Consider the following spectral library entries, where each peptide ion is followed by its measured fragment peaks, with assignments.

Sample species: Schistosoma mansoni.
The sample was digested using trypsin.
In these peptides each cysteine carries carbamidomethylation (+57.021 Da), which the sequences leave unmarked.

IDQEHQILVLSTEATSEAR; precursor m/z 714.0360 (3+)
147.12 : 1
157.13 : 4
158.09 : 1 y1-NH3
171.08 : 5 int ST-H2O
173.13 : 1
175.12 : 12 y1
185.09 : 2
185.13 : 1
185.17 : 5 int LV-CO
187.14 : 1
189.09 : 2 int ST
199.02 : 4
199.07 : 1
199.18 : 2
201.12 : 5 a2
203.10 : 2 int TE-CO
213.09 : 2 int TE-H2O
213.16 : 5 int LV
221.13 : 11
229.13 : 2 y2-NH3
231.10 : 2 int TE
244.17 : 6
246.16 : 19 y2
249.12 : 4
266.13 : 1 int HQ
272.17 : 1
275.08 : 2
282.18 : 1 int VLS-H2O
284.16 : 1
300.12 : 3
300.19 : 1 int VLS
317.99 : 1
375.20 : 1 y3
379.21 : 2 int HQI
389.17 : 1 int STEA
395.17 : 2 int QEH
418.72 : 2
438.16 : 1
462.23 : 14 y4
472.25 : 4
475.26 : 1
508.25 : 1
559.28 : 6
562.34 : 1
563.28 : 28 y5
587.30 : 1
595.28 : 2 a5
616.31 : 2 y6-H2O
619.32 : 6
623.28 : 5 b5
634.32 : 57 y6
638.25 : 4
640.31 : 4
672.37 : 9
688.36 : 1
706.35 : 23
723.34 : 2 a6
745.35 : 7 y7-H2O
751.34 : 35 b6
763.36 : 31 y7
787.40 : 14
801.44 : 3
836.43 : 5 a7
846.41 : 3 b7-H2O
864.42 : 100 b7
886.46 : 9
915.41 : 13
929.41 : 2
933.43 : 4 y9-H2O
936.35 : 2
948.50 : 7
951.44 : 65 y9
959.49 : 1 b8-H2O
960.48 : 3 b8-NH3
963.49 : 18
977.51 : 64 b8
978.62 : 2
1046.51 : 6 y10-H2O
1058.56 : 2 b9-H2O
1064.52 : 25 y10
1071.62 : 2
1076.58 : 54 b9
1092.47 : 3
1093.49 : 4
1146.60 : 2
1156.47 : 10
1158.41 : 2
1163.58 : 9 y11
1177.26 : 2
1179.51 : 8
1184.47 : 6
1605.84 : 4
1606.12 : 4
Probability correct: 99%